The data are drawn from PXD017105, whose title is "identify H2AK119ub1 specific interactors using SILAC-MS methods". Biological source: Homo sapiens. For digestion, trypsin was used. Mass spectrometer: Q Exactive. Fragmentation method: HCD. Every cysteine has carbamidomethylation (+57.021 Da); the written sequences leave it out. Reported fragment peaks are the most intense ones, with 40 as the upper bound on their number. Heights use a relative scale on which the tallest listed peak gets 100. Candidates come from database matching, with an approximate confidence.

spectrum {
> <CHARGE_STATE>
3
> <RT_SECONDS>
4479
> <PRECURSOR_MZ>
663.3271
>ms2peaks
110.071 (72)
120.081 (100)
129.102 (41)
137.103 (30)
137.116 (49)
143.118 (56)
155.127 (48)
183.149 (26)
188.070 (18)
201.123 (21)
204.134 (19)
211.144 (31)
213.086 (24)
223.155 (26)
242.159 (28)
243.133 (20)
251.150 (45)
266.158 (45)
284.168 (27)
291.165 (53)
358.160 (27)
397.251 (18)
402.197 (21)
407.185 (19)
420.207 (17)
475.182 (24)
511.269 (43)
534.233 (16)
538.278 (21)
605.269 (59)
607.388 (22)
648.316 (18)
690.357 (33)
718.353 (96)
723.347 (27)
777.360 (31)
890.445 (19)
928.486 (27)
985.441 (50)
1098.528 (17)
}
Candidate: no confident match